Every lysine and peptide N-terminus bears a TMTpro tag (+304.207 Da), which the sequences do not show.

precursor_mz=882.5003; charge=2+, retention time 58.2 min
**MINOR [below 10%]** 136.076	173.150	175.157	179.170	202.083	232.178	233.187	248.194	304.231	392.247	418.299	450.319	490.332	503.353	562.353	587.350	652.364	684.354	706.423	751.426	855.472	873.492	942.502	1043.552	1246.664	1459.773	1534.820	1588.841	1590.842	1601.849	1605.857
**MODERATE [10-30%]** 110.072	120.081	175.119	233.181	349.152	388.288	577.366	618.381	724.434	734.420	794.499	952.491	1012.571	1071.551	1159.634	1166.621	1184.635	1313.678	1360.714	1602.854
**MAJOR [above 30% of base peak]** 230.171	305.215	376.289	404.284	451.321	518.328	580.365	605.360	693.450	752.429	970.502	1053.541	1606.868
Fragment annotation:
| m/z | ion |
|---|---|
| 451.321 | y1 |
| 580.365 | y2 |
| 693.450 | y3 |
| 794.499 | y4 |
| 1012.571 | y6 |
| 1159.634 | y7 |
| 1246.664 | y8 |
| 1360.714 | y9 |
| 404.284 | b1 |
| 518.328 | b2 |
| 605.360 | b3 |
| 752.429 | b4 |
| 970.502 | b6 |
| 1071.551 | b7 |
| 1184.635 | b8 |
| 1313.678 | b9 |
| 562.353 | y2-18 |
| 587.350 | b3-18 |
| 734.420 | b4-18 |
| 952.491 | b6-18 |
| 1053.541 | b7-18 |
| 1166.621 | b8-18 |
| 376.289 | a1 |
| 490.332 | a2 |
| 577.366 | a3 |
| 724.434 | a4 |
| 942.502 | a6 |
| 1043.552 | a7 |
| 873.492 | prec-18(2+) |
| 202.083 | int NS |
| 349.152 | int NSF |
| 120.081 | F immonium |
| 305.215 | tag ion |
Interpretation: VNSFMSTLEK [99%]
Modifications: only the fixed ones
Molecular formula: C66[13C]14H132N14[15N]4O23S
Precursor mass error: +4.3 ppm
Matched intensity: 72%
From protein: Apolipoprotein A-IV (Apoa4, P06728)
Protein positions: 351-360
Taxon: Mus musculus
Observed mass: 1762.986 Da

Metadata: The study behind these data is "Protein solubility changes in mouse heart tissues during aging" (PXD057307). This sample is of Mus musculus origin. Conditions of this sample: material: heart tissue; fraction: 31. Digest: trypsin. Instrument used: Q Exactive HF. Fragmentation used: HCD.